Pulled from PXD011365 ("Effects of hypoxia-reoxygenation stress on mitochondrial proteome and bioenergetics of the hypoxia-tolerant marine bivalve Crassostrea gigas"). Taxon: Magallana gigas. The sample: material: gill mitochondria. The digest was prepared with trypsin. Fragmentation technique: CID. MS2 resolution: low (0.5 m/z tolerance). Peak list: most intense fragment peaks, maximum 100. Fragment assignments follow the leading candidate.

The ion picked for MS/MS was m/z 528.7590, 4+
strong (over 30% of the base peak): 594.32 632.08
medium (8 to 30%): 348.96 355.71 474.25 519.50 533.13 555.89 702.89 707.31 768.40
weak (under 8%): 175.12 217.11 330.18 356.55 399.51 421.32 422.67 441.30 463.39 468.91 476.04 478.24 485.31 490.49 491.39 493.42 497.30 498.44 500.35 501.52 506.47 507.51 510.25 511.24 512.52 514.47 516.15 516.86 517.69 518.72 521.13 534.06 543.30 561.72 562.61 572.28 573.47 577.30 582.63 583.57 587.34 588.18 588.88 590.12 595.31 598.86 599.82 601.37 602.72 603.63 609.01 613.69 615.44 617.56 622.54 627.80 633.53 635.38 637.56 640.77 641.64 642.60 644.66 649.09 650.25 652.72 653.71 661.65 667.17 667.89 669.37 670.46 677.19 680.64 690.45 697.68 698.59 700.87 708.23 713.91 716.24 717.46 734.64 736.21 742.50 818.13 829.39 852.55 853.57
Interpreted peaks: [(348.96, "y3 +AMK"), (478.24, "y4 +E"), (577.30, "y5 +V"), (702.89, "b12²⁺"), (768.40, "b13²⁺ +M")]
Call: AKLAEQAERYDEMVEAMK
Confidence: 0.90
Mods: none; Chemical formula: C89H146N24O31S2; Calculated monoisotopic mass: 2111.0027 Da; Intensity explained: 11%; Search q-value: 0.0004; Organism: Magallana gigas